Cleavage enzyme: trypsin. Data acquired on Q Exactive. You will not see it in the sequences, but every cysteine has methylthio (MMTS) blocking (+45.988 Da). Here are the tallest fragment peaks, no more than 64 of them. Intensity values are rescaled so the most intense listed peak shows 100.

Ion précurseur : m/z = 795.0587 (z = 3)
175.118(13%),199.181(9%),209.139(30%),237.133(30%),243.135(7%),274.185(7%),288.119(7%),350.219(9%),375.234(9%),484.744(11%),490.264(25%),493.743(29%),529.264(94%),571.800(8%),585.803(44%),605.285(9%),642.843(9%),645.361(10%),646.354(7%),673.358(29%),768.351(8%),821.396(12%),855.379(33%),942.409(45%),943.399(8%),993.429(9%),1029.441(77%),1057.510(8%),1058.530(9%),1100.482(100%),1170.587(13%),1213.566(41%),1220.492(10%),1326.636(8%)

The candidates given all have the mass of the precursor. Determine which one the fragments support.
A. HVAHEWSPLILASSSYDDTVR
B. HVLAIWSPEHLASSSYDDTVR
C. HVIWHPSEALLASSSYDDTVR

Candidate C. How many b and y ions match? 17 for A, 15 for B and 20 for C.

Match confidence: high, 99%
Identified fragments: y1 (175.118) | a2 (209.139) | b2 (237.133) | y2 (274.185) | SEA internal (288.119) | b3 (350.219) | y3 (375.234) | b8-H2O++ (484.744) | y4 (490.264) | b8++ (493.743) | b9++ (529.264) | b10++ (585.803) | y5 (605.285) | a5 (645.361) | b5 (673.358) | y6 (768.351) | y7 (855.379) | y8 (942.409) | y9 (1029.441) | b9 (1057.510) | y10 (1100.482) | b10 (1170.587) | y11 (1213.566) | y12 (1326.636)